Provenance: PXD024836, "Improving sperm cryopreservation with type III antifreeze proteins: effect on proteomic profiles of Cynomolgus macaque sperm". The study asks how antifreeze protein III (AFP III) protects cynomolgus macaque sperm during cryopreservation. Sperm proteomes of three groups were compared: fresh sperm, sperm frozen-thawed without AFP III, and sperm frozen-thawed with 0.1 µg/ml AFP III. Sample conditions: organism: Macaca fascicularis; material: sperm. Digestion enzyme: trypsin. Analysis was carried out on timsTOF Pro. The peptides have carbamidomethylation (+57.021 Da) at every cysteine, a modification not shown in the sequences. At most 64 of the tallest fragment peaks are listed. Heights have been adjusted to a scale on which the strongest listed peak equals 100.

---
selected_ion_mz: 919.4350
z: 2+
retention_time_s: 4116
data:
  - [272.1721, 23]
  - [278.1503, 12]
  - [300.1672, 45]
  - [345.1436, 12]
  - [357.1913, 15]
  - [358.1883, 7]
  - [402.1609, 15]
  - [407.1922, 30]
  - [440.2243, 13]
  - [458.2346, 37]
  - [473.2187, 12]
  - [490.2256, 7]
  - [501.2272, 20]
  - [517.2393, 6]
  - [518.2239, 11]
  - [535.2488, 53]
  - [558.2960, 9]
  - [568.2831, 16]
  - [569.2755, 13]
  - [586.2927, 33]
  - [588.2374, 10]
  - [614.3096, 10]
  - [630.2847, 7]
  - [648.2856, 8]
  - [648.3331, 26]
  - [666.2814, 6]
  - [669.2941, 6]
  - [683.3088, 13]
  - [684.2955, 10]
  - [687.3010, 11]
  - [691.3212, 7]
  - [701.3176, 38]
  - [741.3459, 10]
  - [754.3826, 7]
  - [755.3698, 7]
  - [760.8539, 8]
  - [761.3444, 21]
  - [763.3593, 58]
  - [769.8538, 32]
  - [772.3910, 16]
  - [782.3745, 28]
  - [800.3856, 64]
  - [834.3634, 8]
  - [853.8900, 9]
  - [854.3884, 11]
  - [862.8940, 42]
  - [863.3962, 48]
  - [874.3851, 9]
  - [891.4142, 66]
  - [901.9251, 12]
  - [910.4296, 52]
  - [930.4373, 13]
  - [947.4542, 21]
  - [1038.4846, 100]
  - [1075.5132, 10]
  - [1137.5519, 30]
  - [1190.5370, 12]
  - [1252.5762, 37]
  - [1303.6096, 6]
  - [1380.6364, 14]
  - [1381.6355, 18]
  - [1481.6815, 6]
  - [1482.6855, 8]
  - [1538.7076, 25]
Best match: LWGTQDVFQDIQEMK (very strong, 99%)
PTMs: none
Formula: C82H124N20O26S
Theoretical neutral mass: 1836.8716 Da
Matched intensity: 88%
Bond coverage: 13 of 14
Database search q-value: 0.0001
Measured neutral mass: 1836.855 Da
Ion assignments:
- a2, 272.1721
- y2, 278.1503
- b2, 300.1672
- b3, 357.1913
- GTQD internal, 402.1609
- y3, 407.1922
- b4-H2O, 440.2243
- b4, 458.2346
- QDVF internal, 490.2256
- y4-H2O, 517.2393
- y4-NH3, 518.2239
- y4, 535.2488
- a5, 558.2960
- b5-H2O, 568.2831
- y9++, 569.2755
- b5, 586.2927
- y5, 648.3331
- b6-H2O, 683.3088
- b6-NH3, 684.2955
- b6, 701.3176
- y12++, 741.3459
- y13-H2O++, 760.8539
- y13-NH3++, 761.3444
- y6, 763.3593
- y13++, 769.8538
- a7, 772.3910
- b7-H2O, 782.3745
- b7, 800.3856
- y14-H2O++, 853.8900
- y14-NH3++, 854.3884
- y14++, 862.8940
- y14++ isotope, 863.3962
- y7-NH3, 874.3851
- y7, 891.4142
- precursor-H2O++, 910.4296
- b8, 947.4542
- y8, 1038.4846
- b9, 1075.5132
- y9, 1137.5519
- b10, 1190.5370
- y10, 1252.5762
- b11, 1303.6096
- y11, 1380.6364
- y11 isotope, 1381.6355
- y12, 1481.6815
- y12 isotope, 1482.6855
- y13, 1538.7076